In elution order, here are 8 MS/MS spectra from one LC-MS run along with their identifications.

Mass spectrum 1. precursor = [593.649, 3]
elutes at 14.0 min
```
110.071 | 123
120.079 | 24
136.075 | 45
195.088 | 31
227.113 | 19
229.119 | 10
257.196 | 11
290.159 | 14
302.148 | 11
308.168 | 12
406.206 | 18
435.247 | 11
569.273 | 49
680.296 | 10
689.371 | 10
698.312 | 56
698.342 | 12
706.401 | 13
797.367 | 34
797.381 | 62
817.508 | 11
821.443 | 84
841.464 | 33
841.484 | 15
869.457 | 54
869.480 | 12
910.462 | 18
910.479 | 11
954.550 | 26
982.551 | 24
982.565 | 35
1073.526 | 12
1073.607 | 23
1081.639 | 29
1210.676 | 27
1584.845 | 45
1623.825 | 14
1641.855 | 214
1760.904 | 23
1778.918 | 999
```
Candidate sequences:
- HGLIREYIVEYSRSG: 0.99
Fragment annotation:
```
110.071 | 123 (H immonium)
120.079 | 24 (n/a)
136.075 | 45 (Y immonium)
195.088 | 31 (b2)
227.113 | 19 (n/a)
229.119 | 10 (internal-VE)
257.196 | 11 (n/a)
290.159 | 14 (b3-H2O)
302.148 | 11 (y3-NH3)
308.168 | 12 (b3)
406.206 | 18 (y4)
435.247 | 11 (b7(2+))
569.273 | 49 (y5)
680.296 | 10 (y6-H2O)
689.371 | 10 (b6-NH3)
698.312 | 56 (y6)
698.342 | 12 (n/a)
706.401 | 13 (b6)
797.367 | 34 (n/a)
797.381 | 62 (y7)
817.508 | 11 (n/a)
821.443 | 84 (y14(2+))
841.464 | 33 (a7)
841.484 | 15 (n/a)
869.457 | 54 (b7)
869.480 | 12 (n/a)
910.462 | 18 (y8)
910.479 | 11 (n/a)
954.550 | 26 (a8)
982.551 | 24 (b8)
982.565 | 35 (n/a)
1073.526 | 12 (y9)
1073.607 | 23 (n/a)
1081.639 | 29 (b9)
1210.676 | 27 (b10)
1584.845 | 45 (y13)
1623.825 | 14 (y14-H2O)
1641.855 | 214 (y14)
1760.904 | 23 (n/a)
1778.918 | 999 (precursor)
```

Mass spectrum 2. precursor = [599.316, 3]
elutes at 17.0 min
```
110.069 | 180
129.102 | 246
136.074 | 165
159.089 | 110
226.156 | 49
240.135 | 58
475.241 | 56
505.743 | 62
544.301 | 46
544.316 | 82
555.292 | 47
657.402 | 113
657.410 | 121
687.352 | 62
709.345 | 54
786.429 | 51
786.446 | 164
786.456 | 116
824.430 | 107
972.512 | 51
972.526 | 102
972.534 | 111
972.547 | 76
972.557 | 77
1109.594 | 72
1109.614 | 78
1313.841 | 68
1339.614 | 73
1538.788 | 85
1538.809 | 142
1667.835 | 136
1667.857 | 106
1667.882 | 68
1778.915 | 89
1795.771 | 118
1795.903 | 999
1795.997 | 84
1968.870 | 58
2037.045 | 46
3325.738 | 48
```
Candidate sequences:
- KEGMLQHWELGQALR: 0.99
Fragment annotation:
```
110.069 | 180 (H immonium)
129.102 | 246 (n/a)
136.074 | 165 (n/a)
159.089 | 110 (W immonium)
226.156 | 49 (n/a)
240.135 | 58 (b2-H2O)
475.241 | 56 (n/a)
505.743 | 62 (b8(2+))
544.301 | 46 (n/a)
544.316 | 82 (y5)
555.292 | 47 (y9(2+))
657.402 | 113 (y6)
657.410 | 121 (n/a)
687.352 | 62 (b6)
709.345 | 54 (n/a)
786.429 | 51 (n/a)
786.446 | 164 (y7)
786.456 | 116 (n/a)
824.430 | 107 (b7)
972.512 | 51 (n/a)
972.526 | 102 (y8)
972.534 | 111 (n/a)
972.547 | 76 (n/a)
972.557 | 77 (n/a)
1109.594 | 72 (y9)
1109.614 | 78 (n/a)
1313.841 | 68 (n/a)
1339.614 | 73 (n/a)
1538.788 | 85 (y13)
1538.809 | 142 (n/a)
1667.835 | 136 (y14)
1667.857 | 106 (n/a)
1667.882 | 68 (n/a)
1778.915 | 89 (n/a)
1795.771 | 118 (n/a)
1795.903 | 999 (precursor)
1795.997 | 84 (n/a)
1968.870 | 58 (n/a)
2037.045 | 46 (n/a)
3325.738 | 48 (n/a)
```

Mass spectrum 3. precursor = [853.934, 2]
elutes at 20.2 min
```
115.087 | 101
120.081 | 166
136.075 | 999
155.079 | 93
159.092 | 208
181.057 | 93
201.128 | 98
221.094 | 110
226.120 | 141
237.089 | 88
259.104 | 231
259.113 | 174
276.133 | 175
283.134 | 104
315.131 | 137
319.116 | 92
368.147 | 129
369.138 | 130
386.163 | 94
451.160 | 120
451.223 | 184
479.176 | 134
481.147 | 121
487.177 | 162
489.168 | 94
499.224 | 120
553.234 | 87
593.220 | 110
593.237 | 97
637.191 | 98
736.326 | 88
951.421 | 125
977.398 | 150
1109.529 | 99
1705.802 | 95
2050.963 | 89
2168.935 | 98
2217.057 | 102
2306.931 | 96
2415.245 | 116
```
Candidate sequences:
- QDAAIVGYKDSPSVWA: 0.90
Fragment annotation:
```
115.087 | 101 (n/a)
120.081 | 166 (n/a)
136.075 | 999 (Y immonium)
155.079 | 93 (n/a)
159.092 | 208 (W immonium)
181.057 | 93 (n/a)
201.128 | 98 (n/a)
221.094 | 110 (n/a)
226.120 | 141 (n/a)
237.089 | 88 (n/a)
259.104 | 231 (n/a)
259.113 | 174 (n/a)
276.133 | 175 (y2)
283.134 | 104 (n/a)
315.131 | 137 (b3)
319.116 | 92 (n/a)
368.147 | 129 (b4-H2O)
369.138 | 130 (b4-NH3)
386.163 | 94 (b4)
451.160 | 120 (n/a)
451.223 | 184 (n/a)
479.176 | 134 (n/a)
481.147 | 121 (n/a)
487.177 | 162 (n/a)
489.168 | 94 (n/a)
499.224 | 120 (n/a)
553.234 | 87 (n/a)
593.220 | 110 (n/a)
593.237 | 97 (n/a)
637.191 | 98 (n/a)
736.326 | 88 (n/a)
951.421 | 125 (n/a)
977.398 | 150 (n/a)
1109.529 | 99 (y10)
1705.802 | 95 (n/a)
2050.963 | 89 (n/a)
2168.935 | 98 (n/a)
2217.057 | 102 (n/a)
2306.931 | 96 (n/a)
2415.245 | 116 (n/a)
```

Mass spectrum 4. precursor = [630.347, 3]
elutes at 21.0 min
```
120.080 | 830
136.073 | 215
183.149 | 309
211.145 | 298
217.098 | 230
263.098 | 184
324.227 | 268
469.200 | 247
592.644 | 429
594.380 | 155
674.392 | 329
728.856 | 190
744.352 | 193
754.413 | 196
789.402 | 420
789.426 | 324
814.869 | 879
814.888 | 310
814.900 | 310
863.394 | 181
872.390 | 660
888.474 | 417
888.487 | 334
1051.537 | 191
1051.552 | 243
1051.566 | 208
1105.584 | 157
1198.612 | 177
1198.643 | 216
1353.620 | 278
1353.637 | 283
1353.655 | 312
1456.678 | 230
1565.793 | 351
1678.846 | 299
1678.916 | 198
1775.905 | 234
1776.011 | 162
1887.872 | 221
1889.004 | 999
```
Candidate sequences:
- LPILVPSAKKAIYMDDD: 0.90
Fragment annotation:
```
120.080 | 830 (n/a)
136.073 | 215 (Y immonium)
183.149 | 309 (a2)
211.145 | 298 (b2)
217.098 | 230 (n/a)
263.098 | 184 (n/a)
324.227 | 268 (b3)
469.200 | 247 (n/a)
592.644 | 429 (y16(3+))
594.380 | 155 (n/a)
674.392 | 329 (n/a)
728.856 | 190 (n/a)
744.352 | 193 (n/a)
754.413 | 196 (n/a)
789.402 | 420 (n/a)
789.426 | 324 (n/a)
814.869 | 879 (n/a)
814.888 | 310 (n/a)
814.900 | 310 (n/a)
863.394 | 181 (n/a)
872.390 | 660 (n/a)
888.474 | 417 (y16(2+))
888.487 | 334 (n/a)
1051.537 | 191 (n/a)
1051.552 | 243 (n/a)
1051.566 | 208 (n/a)
1105.584 | 157 (n/a)
1198.612 | 177 (n/a)
1198.643 | 216 (n/a)
1353.620 | 278 (n/a)
1353.637 | 283 (y12)
1353.655 | 312 (n/a)
1456.678 | 230 (n/a)
1565.793 | 351 (y14)
1678.846 | 299 (y15)
1678.916 | 198 (n/a)
1775.905 | 234 (y16)
1776.011 | 162 (n/a)
1887.872 | 221 (n/a)
1889.004 | 999 (precursor)
```

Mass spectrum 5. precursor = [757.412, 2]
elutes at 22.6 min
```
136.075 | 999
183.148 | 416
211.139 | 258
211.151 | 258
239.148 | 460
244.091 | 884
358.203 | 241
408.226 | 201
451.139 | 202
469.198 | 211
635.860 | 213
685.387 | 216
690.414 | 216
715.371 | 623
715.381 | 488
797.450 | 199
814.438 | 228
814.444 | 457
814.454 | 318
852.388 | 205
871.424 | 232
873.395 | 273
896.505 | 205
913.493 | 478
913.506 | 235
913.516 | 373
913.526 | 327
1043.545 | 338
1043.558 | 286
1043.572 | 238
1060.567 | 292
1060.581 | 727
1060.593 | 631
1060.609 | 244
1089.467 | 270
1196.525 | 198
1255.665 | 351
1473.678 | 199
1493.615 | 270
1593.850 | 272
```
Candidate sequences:
- ENPIFVVSREPLN: 0.90
Fragment annotation:
```
136.075 | 999 (n/a)
183.148 | 416 (n/a)
211.139 | 258 (n/a)
211.151 | 258 (n/a)
239.148 | 460 (n/a)
244.091 | 884 (b2)
358.203 | 241 (n/a)
408.226 | 201 (n/a)
451.139 | 202 (n/a)
469.198 | 211 (n/a)
635.860 | 213 (y11(2+))
685.387 | 216 (n/a)
690.414 | 216 (n/a)
715.371 | 623 (y6)
715.381 | 488 (n/a)
797.450 | 199 (n/a)
814.438 | 228 (n/a)
814.444 | 457 (y7)
814.454 | 318 (n/a)
852.388 | 205 (n/a)
871.424 | 232 (n/a)
873.395 | 273 (n/a)
896.505 | 205 (y8-NH3)
913.493 | 478 (n/a)
913.506 | 235 (y8)
913.516 | 373 (n/a)
913.526 | 327 (n/a)
1043.545 | 338 (n/a)
1043.558 | 286 (y9-NH3)
1043.572 | 238 (n/a)
1060.567 | 292 (n/a)
1060.581 | 727 (y9)
1060.593 | 631 (n/a)
1060.609 | 244 (n/a)
1089.467 | 270 (n/a)
1196.525 | 198 (n/a)
1255.665 | 351 (n/a)
1473.678 | 199 (n/a)
1493.615 | 270 (n/a)
1593.850 | 272 (n/a)
```

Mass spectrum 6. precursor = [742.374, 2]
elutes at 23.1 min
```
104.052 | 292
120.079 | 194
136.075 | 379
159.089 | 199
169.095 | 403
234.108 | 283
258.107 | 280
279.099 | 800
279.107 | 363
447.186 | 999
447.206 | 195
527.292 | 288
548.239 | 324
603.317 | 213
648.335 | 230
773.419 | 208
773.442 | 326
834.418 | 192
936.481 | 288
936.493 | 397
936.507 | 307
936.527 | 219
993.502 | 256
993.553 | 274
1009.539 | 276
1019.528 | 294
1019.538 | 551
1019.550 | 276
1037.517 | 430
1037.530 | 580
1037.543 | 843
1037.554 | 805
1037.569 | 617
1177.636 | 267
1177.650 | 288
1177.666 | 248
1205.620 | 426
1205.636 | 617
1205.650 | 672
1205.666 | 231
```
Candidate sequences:
- AADIRFVYTPAME: 0.99
Fragment annotation:
```
104.052 | 292 (M immonium)
120.079 | 194 (F immonium)
136.075 | 379 (Y immonium)
159.089 | 199 (n/a)
169.095 | 403 (n/a)
234.108 | 283 (n/a)
258.107 | 280 (b3)
279.099 | 800 (y2)
279.107 | 363 (n/a)
447.186 | 999 (y4)
447.206 | 195 (n/a)
527.292 | 288 (b5)
548.239 | 324 (y5)
603.317 | 213 (b11(2+))
648.335 | 230 (n/a)
773.419 | 208 (b7)
773.442 | 326 (n/a)
834.418 | 192 (n/a)
936.481 | 288 (n/a)
936.493 | 397 (b8)
936.507 | 307 (n/a)
936.527 | 219 (n/a)
993.502 | 256 (n/a)
993.553 | 274 (n/a)
1009.539 | 276 (a9)
1019.528 | 294 (b9-H2O)
1019.538 | 551 (n/a)
1019.550 | 276 (n/a)
1037.517 | 430 (n/a)
1037.530 | 580 (n/a)
1037.543 | 843 (b9)
1037.554 | 805 (n/a)
1037.569 | 617 (n/a)
1177.636 | 267 (a11)
1177.650 | 288 (n/a)
1177.666 | 248 (n/a)
1205.620 | 426 (n/a)
1205.636 | 617 (b11)
1205.650 | 672 (n/a)
1205.666 | 231 (n/a)
```

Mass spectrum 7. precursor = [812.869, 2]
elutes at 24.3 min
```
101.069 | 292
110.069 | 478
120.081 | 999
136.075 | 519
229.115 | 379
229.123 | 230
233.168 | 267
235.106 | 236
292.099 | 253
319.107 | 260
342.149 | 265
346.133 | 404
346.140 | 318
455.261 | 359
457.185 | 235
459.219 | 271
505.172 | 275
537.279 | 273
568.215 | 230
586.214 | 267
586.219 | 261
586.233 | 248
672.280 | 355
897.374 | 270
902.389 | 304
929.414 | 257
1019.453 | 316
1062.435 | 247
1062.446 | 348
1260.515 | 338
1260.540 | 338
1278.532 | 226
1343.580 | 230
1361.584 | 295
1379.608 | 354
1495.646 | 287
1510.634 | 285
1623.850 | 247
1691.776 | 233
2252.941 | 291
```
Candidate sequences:
- ESFLEGFHDESTQV: 0.90
Fragment annotation:
```
101.069 | 292 (Q immonium)
110.069 | 478 (H immonium)
120.081 | 999 (F immonium)
136.075 | 519 (n/a)
229.115 | 379 (y2-NH3)
229.123 | 230 (n/a)
233.168 | 267 (n/a)
235.106 | 236 (n/a)
292.099 | 253 (n/a)
319.107 | 260 (n/a)
342.149 | 265 (n/a)
346.133 | 404 (n/a)
346.140 | 318 (b3-H2O)
455.261 | 359 (n/a)
457.185 | 235 (internal-GFHD)
459.219 | 271 (b4-H2O)
505.172 | 275 (n/a)
537.279 | 273 (n/a)
568.215 | 230 (n/a)
586.214 | 267 (n/a)
586.219 | 261 (n/a)
586.233 | 248 (n/a)
672.280 | 355 (n/a)
897.374 | 270 (n/a)
902.389 | 304 (n/a)
929.414 | 257 (b8-H2O)
1019.453 | 316 (y9)
1062.435 | 247 (n/a)
1062.446 | 348 (b9)
1260.515 | 338 (b11-H2O)
1260.540 | 338 (n/a)
1278.532 | 226 (b11)
1343.580 | 230 (n/a)
1361.584 | 295 (b12-H2O)
1379.608 | 354 (b12)
1495.646 | 287 (y13)
1510.634 | 285 (n/a)
1623.850 | 247 (n/a)
1691.776 | 233 (n/a)
2252.941 | 291 (n/a)
```

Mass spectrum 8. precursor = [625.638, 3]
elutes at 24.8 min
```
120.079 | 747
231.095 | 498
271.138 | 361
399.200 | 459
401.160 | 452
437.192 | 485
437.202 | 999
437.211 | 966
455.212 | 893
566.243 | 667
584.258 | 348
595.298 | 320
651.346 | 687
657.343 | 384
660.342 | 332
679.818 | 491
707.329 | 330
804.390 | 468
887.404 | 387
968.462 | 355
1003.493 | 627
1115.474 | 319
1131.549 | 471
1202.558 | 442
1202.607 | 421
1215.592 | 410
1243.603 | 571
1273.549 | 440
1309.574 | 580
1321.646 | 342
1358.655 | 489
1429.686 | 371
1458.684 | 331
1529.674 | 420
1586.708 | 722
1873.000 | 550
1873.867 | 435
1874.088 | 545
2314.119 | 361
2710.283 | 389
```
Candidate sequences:
- [Gln->pyro-Glu]-QELTEAQKGFQDVEAQA: 0.90
Fragment annotation:
```
120.079 | 747 (F immonium)
231.095 | 498 (n/a)
271.138 | 361 (y3-H2O)
399.200 | 459 (n/a)
401.160 | 452 (y4-NH3)
437.192 | 485 (n/a)
437.202 | 999 (b4-H2O)
437.211 | 966 (n/a)
455.212 | 893 (b4)
566.243 | 667 (b5-H2O)
584.258 | 348 (b5)
595.298 | 320 (n/a)
651.346 | 687 (n/a)
657.343 | 384 (n/a)
660.342 | 332 (n/a)
679.818 | 491 (b12(2+))
707.329 | 330 (n/a)
804.390 | 468 (n/a)
887.404 | 387 (n/a)
968.462 | 355 (b9)
1003.493 | 627 (n/a)
1115.474 | 319 (n/a)
1131.549 | 471 (n/a)
1202.558 | 442 (y11-H2O)
1202.607 | 421 (n/a)
1215.592 | 410 (a11)
1243.603 | 571 (b11)
1273.549 | 440 (n/a)
1309.574 | 580 (n/a)
1321.646 | 342 (n/a)
1358.655 | 489 (b12)
1429.686 | 371 (n/a)
1458.684 | 331 (n/a)
1529.674 | 420 (n/a)
1586.708 | 722 (b14)
1873.000 | 550 (n/a)
1873.867 | 435 (n/a)
1874.088 | 545 (n/a)
2314.119 | 361 (n/a)
2710.283 | 389 (n/a)
```

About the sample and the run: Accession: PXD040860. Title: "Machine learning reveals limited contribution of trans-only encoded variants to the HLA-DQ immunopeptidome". The sample was obtained from Homo sapiens. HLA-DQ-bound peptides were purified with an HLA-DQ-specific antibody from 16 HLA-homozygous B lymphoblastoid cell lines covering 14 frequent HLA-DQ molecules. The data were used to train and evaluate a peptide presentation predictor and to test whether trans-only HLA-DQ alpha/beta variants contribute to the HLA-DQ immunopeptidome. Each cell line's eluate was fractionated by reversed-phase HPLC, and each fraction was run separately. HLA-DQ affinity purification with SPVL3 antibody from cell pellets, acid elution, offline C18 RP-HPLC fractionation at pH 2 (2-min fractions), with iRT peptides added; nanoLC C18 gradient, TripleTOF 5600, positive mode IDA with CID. Protease: none. Note that the instrument was TripleTOF 5600.